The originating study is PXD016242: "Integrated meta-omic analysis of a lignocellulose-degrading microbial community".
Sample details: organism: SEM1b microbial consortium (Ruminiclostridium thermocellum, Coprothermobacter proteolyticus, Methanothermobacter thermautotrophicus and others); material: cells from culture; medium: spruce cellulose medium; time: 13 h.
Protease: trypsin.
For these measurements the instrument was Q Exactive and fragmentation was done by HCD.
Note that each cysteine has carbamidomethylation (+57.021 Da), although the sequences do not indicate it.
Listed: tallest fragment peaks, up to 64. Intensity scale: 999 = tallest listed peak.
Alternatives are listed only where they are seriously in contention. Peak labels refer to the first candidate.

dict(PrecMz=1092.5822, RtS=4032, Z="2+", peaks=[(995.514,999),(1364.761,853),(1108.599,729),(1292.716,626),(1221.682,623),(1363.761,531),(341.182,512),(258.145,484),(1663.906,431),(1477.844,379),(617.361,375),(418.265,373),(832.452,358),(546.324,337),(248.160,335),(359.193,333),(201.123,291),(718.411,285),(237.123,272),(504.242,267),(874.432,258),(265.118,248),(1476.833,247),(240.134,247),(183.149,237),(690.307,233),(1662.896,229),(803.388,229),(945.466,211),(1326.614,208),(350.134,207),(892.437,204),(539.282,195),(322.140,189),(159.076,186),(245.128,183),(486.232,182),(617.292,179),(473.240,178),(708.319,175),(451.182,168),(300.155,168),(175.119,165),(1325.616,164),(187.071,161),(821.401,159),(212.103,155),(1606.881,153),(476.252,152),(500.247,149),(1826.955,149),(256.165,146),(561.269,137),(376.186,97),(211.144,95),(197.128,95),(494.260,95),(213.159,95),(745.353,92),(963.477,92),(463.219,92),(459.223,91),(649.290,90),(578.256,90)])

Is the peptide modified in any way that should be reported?
The answer is no.

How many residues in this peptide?
A total of 21 residues.

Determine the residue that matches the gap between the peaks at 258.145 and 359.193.
Between the peaks lies a gap of 101.048, matching threonine (T), for which the residue mass is 101.048.

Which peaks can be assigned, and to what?
mz,ion
248.160,y2
418.265,y4
546.324,y5
617.361,y6
718.411,y7
832.452,y8
995.514,y9
1108.599,y10
1221.682,y11
1292.716,y12
1363.761,y13
1476.833,y14
1662.896,y16
159.076,b2
258.145,b3
359.193,b4
708.319,b7
821.401,b8
892.437,b9
963.477,b10
240.134,b3-H2O
341.182,b4-H2O
504.242,b5-H2O
561.269,b6-H2O
690.307,b7-H2O
803.388,b8-H2O
874.432,b9-H2O
945.466,b10-H2O
187.071,int. GE
201.123,int. VT
237.123,int. TY-CO
256.165,int. LAA
265.118,int. TY
300.155,int. GEL
322.140,int. TYG
350.134,int. YGE
451.182,int. TYGE
463.219,int. YGEL
1364.761,y13 M+1
1477.844,y14 M+1
1663.906,y16 M+1

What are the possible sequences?
TGVTYGELAALIYNTAQAVTK
Confidence in the match: confident

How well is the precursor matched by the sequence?
Using the theoretical m/z of 1092.5810, one obtains an error of +1.1 ppm.